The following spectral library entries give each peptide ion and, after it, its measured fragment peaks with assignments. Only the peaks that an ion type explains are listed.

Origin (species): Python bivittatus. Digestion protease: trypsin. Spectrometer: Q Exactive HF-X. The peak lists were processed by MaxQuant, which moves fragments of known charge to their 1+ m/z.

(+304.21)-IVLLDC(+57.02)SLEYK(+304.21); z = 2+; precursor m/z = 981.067
305.214, 45 <intact tag> | 390.304, 42 <a1> | 418.299, 100 <b1> | 451.320, 80 <y1> | 517.367, 73 <b2> |
614.383, 54 <y2> | 630.451, 58 <b3> | 743.426, 26 <y3> | 743.535, 26 <b4> | 856.511, 10 <y4> |
858.562, 41 <b5> | 943.542, 12 <y5> | 972.563, 6 <precursor-NH3++> | 1018.591, 8 <b6> | 1103.573, 34 <y6> |
1105.627, 12 <b7> | 1200.696, 8 <b8-H2O> | 1218.597, 27 <y7> | 1218.707, 11 <b8> | 1331.682, 21 <y8> |
1510.814, 10 <b10>
Chance of being right: 99%

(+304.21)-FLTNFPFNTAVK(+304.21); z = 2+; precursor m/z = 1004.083
120.081, 26 <F immonium> | 305.215, 66 <intact tag> | 424.288, 14 <a1> | 451.320, 100 <y1> | 452.283, 49 <b1> |
550.389, 31 <y2> | 565.368, 32 <b2> | 621.426, 22 <y3> | 666.417, 20 <b3> | 722.474, 18 <y4> |
780.457, 43 <b4> | 836.515, 10 <y5> | 899.533, 30 <a5> | 927.527, 31 <b5> | 928.529, 36 <b5 13C> |
1080.638, 70 <y7> | 1227.704, 14 <y8> | 2007.160, 73 <precursor>
Chance of being right: 99%